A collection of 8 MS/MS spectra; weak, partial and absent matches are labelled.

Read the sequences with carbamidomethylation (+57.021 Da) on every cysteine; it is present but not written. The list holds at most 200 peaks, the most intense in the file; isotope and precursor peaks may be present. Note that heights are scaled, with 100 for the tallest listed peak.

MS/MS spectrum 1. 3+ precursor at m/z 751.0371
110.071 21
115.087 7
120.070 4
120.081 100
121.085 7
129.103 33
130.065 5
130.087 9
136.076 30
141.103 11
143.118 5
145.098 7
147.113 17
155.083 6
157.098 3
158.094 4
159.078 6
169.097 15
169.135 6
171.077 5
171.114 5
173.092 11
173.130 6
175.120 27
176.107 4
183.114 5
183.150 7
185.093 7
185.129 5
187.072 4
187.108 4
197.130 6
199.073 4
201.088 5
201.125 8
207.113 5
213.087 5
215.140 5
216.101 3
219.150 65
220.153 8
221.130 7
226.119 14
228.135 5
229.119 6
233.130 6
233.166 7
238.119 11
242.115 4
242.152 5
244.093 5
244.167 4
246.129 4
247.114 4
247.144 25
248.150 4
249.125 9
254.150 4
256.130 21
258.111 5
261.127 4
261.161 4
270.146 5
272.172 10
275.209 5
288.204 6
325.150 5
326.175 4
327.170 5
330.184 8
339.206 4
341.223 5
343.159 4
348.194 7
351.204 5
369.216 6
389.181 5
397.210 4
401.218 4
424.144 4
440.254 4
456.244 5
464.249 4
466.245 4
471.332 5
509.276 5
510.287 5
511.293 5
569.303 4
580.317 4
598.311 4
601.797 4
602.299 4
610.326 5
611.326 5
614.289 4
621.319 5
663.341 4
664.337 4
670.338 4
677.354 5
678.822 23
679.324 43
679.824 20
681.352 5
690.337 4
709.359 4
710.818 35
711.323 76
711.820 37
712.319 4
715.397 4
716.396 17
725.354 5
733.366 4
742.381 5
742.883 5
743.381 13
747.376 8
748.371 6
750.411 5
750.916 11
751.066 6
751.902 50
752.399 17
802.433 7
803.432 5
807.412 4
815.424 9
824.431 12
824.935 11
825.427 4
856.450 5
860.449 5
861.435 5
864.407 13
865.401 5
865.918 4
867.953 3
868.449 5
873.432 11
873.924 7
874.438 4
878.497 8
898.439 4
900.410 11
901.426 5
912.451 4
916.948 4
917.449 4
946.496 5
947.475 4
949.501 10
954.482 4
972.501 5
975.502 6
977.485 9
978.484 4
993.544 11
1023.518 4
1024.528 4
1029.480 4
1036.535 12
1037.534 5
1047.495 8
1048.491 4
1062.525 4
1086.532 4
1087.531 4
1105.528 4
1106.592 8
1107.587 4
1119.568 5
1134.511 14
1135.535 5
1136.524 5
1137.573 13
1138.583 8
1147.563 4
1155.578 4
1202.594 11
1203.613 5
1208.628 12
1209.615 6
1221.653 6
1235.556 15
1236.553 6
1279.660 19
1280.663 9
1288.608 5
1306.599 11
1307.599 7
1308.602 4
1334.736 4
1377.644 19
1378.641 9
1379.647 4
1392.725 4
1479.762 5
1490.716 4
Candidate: unassigned

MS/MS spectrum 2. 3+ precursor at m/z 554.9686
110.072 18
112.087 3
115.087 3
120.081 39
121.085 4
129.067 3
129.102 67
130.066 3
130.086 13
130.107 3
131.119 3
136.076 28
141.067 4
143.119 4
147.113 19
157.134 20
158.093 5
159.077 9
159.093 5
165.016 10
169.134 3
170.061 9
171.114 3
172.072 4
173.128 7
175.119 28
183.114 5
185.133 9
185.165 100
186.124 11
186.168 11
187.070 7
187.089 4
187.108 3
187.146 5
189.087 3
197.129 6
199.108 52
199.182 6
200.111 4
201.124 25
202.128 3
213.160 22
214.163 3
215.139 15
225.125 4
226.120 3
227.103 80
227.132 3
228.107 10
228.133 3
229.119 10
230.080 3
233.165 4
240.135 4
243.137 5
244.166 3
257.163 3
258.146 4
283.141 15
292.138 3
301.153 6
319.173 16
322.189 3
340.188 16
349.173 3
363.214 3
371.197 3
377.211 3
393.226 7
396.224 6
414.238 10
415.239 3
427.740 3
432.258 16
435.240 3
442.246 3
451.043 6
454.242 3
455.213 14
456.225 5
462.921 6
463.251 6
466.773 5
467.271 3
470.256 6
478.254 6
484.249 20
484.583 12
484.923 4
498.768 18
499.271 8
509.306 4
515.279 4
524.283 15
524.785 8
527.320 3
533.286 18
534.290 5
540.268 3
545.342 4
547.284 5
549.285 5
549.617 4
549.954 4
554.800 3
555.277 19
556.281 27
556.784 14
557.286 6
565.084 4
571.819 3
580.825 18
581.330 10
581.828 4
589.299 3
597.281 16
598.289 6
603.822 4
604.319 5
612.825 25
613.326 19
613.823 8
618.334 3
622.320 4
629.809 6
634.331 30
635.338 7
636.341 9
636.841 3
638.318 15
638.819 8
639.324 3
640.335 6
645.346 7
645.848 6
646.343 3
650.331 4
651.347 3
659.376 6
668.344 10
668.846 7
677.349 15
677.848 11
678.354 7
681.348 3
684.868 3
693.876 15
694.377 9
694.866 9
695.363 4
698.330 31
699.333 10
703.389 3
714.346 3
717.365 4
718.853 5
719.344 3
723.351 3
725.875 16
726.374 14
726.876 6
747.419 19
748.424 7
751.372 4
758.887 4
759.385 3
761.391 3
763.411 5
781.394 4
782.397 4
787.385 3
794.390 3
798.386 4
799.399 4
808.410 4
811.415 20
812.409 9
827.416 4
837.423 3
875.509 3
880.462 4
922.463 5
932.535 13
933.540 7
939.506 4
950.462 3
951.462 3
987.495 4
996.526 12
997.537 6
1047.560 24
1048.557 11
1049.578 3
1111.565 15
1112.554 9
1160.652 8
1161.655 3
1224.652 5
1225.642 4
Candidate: not identified

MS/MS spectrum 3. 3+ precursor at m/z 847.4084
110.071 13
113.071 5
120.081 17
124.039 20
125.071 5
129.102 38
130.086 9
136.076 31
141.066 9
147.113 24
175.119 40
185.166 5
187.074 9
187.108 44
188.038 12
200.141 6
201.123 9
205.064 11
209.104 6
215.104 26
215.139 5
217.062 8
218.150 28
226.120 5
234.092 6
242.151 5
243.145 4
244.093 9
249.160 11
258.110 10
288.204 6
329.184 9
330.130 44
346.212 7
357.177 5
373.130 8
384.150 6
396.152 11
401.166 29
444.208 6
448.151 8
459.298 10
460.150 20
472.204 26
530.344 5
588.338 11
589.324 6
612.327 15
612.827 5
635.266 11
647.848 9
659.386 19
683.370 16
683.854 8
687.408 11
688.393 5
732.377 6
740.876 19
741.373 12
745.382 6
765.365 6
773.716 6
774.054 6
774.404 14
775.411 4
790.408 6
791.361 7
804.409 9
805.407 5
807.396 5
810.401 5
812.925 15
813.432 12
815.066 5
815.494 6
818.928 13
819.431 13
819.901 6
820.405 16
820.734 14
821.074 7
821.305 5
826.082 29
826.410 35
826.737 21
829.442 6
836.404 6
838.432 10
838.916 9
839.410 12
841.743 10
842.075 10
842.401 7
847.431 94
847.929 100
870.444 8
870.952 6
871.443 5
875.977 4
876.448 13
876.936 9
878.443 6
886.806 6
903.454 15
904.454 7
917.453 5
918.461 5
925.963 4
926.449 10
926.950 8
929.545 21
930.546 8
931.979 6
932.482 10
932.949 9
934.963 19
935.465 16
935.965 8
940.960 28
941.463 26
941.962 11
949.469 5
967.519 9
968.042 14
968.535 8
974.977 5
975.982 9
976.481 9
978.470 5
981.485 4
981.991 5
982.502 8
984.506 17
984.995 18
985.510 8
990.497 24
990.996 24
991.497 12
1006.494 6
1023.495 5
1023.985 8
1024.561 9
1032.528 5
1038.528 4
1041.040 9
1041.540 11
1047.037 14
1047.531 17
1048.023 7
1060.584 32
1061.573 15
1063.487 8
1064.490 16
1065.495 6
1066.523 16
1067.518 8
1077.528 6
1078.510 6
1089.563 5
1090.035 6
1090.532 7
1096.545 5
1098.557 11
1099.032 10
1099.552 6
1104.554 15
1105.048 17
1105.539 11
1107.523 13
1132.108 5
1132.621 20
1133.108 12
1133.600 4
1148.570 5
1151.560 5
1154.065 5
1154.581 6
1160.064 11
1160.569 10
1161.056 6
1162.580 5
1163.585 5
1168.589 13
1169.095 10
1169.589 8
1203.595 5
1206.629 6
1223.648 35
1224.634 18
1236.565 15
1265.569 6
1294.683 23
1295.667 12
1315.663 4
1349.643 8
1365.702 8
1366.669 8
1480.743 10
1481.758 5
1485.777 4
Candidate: unassigned

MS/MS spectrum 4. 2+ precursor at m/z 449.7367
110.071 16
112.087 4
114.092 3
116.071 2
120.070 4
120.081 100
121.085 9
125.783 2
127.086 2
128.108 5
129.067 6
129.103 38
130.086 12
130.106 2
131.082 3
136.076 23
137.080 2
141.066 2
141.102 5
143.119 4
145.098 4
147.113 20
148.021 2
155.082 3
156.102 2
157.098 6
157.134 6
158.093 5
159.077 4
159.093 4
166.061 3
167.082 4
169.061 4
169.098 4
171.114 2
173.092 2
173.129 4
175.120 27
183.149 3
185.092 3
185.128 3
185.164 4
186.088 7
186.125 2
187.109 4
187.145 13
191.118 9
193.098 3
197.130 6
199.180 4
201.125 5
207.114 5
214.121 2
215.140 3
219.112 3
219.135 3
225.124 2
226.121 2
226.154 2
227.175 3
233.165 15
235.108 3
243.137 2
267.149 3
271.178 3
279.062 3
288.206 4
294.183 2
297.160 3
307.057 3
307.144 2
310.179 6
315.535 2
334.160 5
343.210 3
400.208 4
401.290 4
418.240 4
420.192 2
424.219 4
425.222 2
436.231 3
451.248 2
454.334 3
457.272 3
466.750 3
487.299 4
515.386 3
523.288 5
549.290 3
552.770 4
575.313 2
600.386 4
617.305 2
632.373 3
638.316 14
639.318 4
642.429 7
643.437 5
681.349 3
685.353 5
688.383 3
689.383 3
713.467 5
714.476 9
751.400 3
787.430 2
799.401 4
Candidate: FIDVGGYK
Probability: 0.90
Modifications: none; Calculated monoisotopic mass: 897.4596 Da; From protein: Serine/threonine-protein phosphatase 1 regulatory subunit 10 (PPP1R10, Q96QC0); Protein's organism: Homo sapiens
Ion assignments: immonium F (120.081), immonium F isotope (121.085), y1-H2O (129.103), y1-NH3 (130.086), y1-H2O isotope (130.106), immonium Y (136.076), immonium Y isotope (137.080), y1 (147.113), int. VGG (214.121), a2 (233.165), y2 (310.179), y4 (424.219), y4 isotope (425.222), y5 (523.288), y6 (638.316), y6 isotope (639.318), y7 (751.400)

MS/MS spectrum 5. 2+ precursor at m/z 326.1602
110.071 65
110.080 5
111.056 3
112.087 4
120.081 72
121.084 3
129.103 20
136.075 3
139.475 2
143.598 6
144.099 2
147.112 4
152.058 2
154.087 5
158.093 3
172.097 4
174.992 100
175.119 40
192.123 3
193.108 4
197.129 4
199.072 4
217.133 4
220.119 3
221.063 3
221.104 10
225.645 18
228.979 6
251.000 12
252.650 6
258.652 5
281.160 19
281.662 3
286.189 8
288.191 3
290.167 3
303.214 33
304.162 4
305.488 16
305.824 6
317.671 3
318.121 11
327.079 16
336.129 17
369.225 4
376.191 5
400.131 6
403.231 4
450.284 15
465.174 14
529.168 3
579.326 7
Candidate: unidentified

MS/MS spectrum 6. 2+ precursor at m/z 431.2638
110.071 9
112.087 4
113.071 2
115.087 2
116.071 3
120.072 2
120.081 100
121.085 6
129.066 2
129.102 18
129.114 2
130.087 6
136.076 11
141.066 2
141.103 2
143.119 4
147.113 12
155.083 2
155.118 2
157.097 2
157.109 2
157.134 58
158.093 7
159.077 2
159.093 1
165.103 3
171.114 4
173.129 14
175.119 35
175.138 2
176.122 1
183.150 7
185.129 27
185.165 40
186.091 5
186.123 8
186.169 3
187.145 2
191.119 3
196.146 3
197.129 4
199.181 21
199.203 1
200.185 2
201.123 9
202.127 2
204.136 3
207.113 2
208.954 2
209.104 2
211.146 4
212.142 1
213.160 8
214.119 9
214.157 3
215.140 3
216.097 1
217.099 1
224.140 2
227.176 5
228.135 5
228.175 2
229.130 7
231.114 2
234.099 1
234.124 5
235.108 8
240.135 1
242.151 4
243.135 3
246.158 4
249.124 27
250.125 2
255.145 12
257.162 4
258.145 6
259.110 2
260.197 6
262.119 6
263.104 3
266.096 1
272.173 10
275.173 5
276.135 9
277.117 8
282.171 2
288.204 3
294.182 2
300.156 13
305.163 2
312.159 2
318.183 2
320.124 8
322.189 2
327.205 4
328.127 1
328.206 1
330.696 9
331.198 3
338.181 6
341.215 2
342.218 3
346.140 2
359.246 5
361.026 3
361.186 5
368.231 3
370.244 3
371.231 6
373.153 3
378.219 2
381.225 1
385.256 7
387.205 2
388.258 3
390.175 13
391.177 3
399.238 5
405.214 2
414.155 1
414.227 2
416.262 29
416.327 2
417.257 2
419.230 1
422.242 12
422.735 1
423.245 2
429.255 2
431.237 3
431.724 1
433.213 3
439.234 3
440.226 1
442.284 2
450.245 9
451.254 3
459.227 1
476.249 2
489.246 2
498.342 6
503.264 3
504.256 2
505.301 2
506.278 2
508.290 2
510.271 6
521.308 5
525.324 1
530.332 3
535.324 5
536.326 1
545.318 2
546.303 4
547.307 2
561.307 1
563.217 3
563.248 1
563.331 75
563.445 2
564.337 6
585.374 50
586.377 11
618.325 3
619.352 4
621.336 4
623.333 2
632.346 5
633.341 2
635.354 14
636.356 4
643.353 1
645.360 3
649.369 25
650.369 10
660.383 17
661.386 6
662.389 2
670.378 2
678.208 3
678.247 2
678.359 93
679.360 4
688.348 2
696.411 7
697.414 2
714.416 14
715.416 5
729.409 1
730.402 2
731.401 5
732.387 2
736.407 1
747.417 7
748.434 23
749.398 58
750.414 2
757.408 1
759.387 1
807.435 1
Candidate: ILNVFQK
Probability: 0.95
Modifications: none; Calculated monoisotopic mass: 860.5120 Da; From protein: Protocadherin Fat 1 (FAT1, Q14517); Protein's organism: Homo sapiens
Ion assignments: immonium F (120.081), immonium F isotope (121.085), y1-H2O (129.102), y1-NH3 (130.087), y1 (147.113), a2 (199.181), a2 isotope (200.185), b2 (227.176), y2-H2O (257.162), y2-NH3 (258.145), y2 (275.173), y5^2 (318.183), b3 (341.215), y3-NH3 (405.214), y3 (422.242), y3 isotope (423.245), y4 (521.308), y5-NH3 (618.325), y5 (635.354), y5 isotope (636.356), y6-NH3 (731.401), y6 (748.434)

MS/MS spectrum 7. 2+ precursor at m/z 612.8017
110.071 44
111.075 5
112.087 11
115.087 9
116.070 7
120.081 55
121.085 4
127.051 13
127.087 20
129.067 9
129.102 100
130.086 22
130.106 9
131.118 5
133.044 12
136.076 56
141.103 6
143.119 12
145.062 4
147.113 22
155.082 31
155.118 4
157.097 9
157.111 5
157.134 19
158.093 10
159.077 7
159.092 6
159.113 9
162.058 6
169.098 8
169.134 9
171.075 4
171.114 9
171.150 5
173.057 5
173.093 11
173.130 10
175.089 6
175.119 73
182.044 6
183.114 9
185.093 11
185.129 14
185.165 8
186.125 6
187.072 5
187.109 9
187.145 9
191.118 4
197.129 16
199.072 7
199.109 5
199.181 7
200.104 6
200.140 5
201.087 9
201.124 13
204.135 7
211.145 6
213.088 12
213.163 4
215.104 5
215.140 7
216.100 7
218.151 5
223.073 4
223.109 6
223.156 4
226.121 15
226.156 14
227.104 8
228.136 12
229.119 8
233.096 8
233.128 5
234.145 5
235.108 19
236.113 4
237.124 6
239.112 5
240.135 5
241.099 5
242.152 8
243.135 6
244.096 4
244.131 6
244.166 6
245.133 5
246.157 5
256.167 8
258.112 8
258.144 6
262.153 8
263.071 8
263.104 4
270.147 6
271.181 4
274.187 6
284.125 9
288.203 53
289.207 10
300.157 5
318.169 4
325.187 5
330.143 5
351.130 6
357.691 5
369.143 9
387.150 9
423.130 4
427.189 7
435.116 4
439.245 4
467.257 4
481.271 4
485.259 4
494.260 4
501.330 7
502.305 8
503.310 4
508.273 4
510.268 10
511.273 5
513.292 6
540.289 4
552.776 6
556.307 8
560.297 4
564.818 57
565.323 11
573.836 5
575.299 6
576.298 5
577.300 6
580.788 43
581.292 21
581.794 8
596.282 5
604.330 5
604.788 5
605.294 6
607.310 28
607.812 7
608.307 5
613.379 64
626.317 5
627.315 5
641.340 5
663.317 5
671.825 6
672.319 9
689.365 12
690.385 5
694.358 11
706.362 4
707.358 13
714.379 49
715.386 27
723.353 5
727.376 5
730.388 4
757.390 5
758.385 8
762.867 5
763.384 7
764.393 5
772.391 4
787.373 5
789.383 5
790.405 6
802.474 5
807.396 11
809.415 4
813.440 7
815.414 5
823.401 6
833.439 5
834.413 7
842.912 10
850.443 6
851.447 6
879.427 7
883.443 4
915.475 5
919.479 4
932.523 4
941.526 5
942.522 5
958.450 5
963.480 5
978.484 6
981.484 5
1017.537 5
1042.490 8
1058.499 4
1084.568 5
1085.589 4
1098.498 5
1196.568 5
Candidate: no peptide assigned

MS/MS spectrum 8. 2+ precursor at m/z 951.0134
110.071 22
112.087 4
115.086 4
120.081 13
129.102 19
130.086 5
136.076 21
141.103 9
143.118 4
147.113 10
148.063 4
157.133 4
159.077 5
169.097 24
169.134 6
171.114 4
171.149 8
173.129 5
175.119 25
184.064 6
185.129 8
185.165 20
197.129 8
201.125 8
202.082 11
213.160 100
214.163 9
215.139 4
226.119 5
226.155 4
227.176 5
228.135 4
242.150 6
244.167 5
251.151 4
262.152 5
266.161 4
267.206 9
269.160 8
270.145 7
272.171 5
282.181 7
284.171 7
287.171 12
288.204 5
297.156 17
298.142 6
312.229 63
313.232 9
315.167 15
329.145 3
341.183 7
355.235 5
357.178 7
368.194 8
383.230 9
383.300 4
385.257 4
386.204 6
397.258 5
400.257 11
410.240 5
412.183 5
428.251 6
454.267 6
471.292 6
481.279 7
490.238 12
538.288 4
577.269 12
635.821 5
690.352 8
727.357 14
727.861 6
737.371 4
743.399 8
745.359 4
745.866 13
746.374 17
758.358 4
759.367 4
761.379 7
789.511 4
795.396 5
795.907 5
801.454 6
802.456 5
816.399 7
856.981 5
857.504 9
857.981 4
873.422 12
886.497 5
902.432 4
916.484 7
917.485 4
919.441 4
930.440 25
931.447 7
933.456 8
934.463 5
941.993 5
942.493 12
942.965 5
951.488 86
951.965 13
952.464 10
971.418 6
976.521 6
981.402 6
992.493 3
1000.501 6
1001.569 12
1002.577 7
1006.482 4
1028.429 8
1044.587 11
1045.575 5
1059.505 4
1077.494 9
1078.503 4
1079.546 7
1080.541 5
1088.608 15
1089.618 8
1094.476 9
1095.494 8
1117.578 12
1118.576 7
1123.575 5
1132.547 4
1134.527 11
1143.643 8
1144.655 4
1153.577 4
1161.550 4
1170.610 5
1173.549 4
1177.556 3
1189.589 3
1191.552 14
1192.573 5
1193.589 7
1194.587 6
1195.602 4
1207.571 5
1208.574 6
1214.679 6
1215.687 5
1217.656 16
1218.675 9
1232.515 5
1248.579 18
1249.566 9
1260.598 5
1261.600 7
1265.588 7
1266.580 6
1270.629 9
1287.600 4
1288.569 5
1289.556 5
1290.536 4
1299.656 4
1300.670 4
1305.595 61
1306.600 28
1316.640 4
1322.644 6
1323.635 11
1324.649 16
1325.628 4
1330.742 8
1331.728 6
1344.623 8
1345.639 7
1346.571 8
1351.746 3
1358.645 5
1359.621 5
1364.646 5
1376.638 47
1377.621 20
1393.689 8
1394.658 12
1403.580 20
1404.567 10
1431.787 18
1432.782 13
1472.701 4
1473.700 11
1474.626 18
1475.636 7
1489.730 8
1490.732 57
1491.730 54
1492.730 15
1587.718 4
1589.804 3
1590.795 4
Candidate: VLVVPAENYDYQILHK
Probability: 0.99
Modifications: none; Calculated monoisotopic mass: 1900.0094 Da; From protein: Laminin subunit alpha-3 (LAMA3, Q16787); Protein's organism: Homo sapiens
Ion assignments: immonium H (110.071), y1-H2O (129.102), y1-NH3 (130.086), immonium Y (136.076), y1 (147.113), a2 (185.165), b2 (213.160), b2 isotope (214.163), y2-H2O (266.161), y2 (284.171), int. PAE (298.142), b3 (312.229), b3 isotope (313.232), int. QIL (355.235), y3 (397.258), int. PAEN (412.183), y12^2 (745.866), y12^2 isotope (746.374), y13^2 (795.396), y6 (801.454), y6 isotope (802.456), y7 (916.484), y7 isotope (917.485), prec-H2O^2 (941.993), prec-NH3^2 (942.493), y8 (1079.546), y8 isotope (1080.541), y9 (1193.589), y9 isotope (1194.587), y10-NH3 (1305.595), y10-NH3 isotope (1306.600), y10 (1322.644), y11-NH3 (1376.638), y11 (1393.689), y12-H2O (1472.701), y12-NH3 (1473.700), y12 (1490.732), y12 isotope (1491.730), y12 2nd isotope (1492.730), y13 (1589.804), y13 isotope (1590.795)

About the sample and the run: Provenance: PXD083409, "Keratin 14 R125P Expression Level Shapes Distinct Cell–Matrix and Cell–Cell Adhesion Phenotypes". Biological source: Homo sapiens. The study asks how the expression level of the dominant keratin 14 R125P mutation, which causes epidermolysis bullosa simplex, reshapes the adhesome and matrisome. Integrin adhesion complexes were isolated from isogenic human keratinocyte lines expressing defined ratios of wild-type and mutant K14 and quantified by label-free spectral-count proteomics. The digesting enzyme was trypsin. The peptides were measured on Q Exactive HF.